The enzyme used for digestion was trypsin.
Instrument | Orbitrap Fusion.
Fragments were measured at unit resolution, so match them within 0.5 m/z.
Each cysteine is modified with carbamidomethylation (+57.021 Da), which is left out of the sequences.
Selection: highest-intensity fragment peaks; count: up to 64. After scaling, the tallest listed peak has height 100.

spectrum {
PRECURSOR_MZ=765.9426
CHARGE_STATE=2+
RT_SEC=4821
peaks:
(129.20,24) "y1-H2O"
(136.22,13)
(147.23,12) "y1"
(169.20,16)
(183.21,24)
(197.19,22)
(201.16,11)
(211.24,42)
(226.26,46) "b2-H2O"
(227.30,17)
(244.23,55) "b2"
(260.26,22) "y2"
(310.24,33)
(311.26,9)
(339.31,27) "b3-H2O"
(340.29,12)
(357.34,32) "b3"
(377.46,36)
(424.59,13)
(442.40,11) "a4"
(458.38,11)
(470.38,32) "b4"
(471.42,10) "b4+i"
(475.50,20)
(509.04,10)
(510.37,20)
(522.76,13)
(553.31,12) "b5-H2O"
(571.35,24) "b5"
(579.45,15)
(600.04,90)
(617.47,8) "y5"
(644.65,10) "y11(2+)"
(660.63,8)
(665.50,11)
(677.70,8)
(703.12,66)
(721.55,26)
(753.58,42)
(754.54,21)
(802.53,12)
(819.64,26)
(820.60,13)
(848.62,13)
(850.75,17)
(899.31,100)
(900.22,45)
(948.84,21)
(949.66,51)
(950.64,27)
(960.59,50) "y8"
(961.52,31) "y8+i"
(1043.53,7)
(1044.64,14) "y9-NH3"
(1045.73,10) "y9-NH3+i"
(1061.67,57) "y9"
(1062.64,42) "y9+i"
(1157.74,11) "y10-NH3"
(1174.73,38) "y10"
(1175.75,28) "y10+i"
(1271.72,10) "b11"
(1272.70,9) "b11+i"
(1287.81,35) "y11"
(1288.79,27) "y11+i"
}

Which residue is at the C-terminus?
Lysine, i.e. K.

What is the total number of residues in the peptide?
Peptide length = 13 residues.

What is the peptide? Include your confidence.
DKLITPFVELDIK
Probability: 0.99

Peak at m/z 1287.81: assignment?
For m/z 1287.81, the assignment is y11: the last 11 residues (LITPFVELDIK), charge 1+.

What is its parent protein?
Cytosolic isocitrate dehydrogenase [NADP] (CICDH, Q9SRZ6), residues 30 to 42.

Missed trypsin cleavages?
1 left uncut: after K2.